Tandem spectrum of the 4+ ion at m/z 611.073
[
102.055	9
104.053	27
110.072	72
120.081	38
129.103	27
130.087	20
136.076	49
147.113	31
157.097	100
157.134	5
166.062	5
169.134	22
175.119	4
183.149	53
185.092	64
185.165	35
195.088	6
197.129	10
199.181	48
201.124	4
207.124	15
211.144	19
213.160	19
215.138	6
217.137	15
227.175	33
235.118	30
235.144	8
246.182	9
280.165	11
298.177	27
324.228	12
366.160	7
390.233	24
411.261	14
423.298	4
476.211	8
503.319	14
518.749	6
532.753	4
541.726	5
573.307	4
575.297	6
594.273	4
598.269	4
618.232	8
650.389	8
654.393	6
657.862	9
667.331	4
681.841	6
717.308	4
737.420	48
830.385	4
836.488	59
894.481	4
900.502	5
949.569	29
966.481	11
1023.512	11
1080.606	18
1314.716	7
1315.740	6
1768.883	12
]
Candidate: SPILVYGHMEPHMIVSFLGSVK
Estimated probability: 99%
Competing matches: nothing close
PTMs: none
Formula: C113H177N27O29S2
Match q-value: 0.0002
Protein: D-alanine--D-alanyl carrier protein ligase (dltA, P39581)
Protein positions: 53-74
Taxon: Bacillus subtilis
Assignments:
[
102.055	9 immonium E
104.053	27 immonium M
110.072	72 immonium H
120.081	38 immonium F
129.103	27 y1-H2O
130.087	20 y1-NH3
136.076	49 immonium Y
147.113	31 y1
157.097	100 a2
157.134	5 unassigned
166.062	5 unassigned
169.134	22 unassigned
175.119	4 unassigned
183.149	53 PI-CO internal
185.092	64 b2
185.165	35 LV-CO internal
195.088	6 GH internal
197.129	10 unassigned
199.181	48 IL-CO internal
201.124	4 unassigned
207.124	15 PH-CO internal
211.144	19 PI internal
213.160	19 LV internal
215.138	6 unassigned
217.137	15 unassigned
227.175	33 IL internal
235.118	30 PH internal
235.144	8 unassigned
246.182	9 y2
280.165	11 b3-H2O
298.177	27 b3
324.228	12 PIL internal
366.160	7 PHM internal
390.233	24 y4
411.261	14 b4
423.298	4 PILV internal
476.211	8 unassigned
503.319	14 y5
518.749	6 unassigned
532.753	4 unassigned
541.726	5 unassigned
573.307	4 unassigned
575.297	6 unassigned
594.273	4 unassigned
598.269	4 unassigned
618.232	8 unassigned
650.389	8 y6
654.393	6 unassigned
657.862	9 y12^2+
667.331	4 unassigned
681.841	6 unassigned
717.308	4 unassigned
737.420	48 y7
830.385	4 unassigned
836.488	59 y8
894.481	4 unassigned
900.502	5 unassigned
949.569	29 y9
966.481	11 y17^2+
1023.512	11 unassigned
1080.606	18 y10
1314.716	7 y12
1315.740	6 unassigned
1768.883	12 y16
]

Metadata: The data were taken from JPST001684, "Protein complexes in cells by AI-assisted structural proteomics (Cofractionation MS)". This sample is of Bacillus subtilis subsp. subtilis str. 168 origin. Recorded for this sample: strain: 168. Protein cleavage by trypsin. Acquisition was done on Q Exactive.